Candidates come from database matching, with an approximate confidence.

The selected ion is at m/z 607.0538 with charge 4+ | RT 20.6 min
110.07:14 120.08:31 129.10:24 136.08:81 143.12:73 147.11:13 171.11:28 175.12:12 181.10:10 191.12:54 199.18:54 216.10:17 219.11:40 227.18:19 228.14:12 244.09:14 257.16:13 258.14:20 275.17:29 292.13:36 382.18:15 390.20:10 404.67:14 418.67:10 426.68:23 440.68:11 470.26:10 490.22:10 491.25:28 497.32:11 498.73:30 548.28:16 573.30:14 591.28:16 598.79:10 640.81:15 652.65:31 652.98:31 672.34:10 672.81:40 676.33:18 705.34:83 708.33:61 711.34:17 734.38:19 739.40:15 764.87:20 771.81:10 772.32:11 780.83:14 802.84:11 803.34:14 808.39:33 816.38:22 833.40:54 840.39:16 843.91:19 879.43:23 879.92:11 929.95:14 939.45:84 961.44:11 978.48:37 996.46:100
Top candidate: IINEPTAASLAYGM[+15.9949]DKKDTDQK (almost certain, 99%)
Mods: oxidation on M14
Formula: C103H169N27O38S
Calculated mass: 2424.1843 Da
Error: +0.8 ppm
Share of listed intensity explained: 41%
Protein: Chaperone protein DnaK (dnaK, F0RAD4)
Location: 166-187
Taxon: Cellulophaga lytica
Precursor neutral mass: 2424.186 Da
Fragment ions:
mz,ion
136.08,immonium Y
708.33,y12^2+
199.18,a2
672.81,y11^2+
978.48,y18^2+
292.13,internal-AYG
808.39,y14^2+
652.65,y18^3+
275.17,y2
491.25,y4
129.10,y1-18
879.43,y16^2+
764.87,y13^2+
258.14,y2-17
843.91,y15^2+
227.18,b2
676.33,y12-64^2+
591.28,y10^2+
640.81,y11-64^2+
739.40,b7
929.95,y17^2+
257.16,y2-18
147.11,y1
470.26,b4
390.20,y3

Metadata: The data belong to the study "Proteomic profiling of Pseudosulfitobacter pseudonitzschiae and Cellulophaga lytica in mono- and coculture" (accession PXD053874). Species in the dataset: Cellulophaga lytica and Pseudosulfitobacter pseudonitzschiae. Recorded for this sample: material: cells from agar colonies; medium: RMAR agar (1.2% agar). Digested with trypsin. These are HCD spectra acquired on Orbitrap Exploris 480.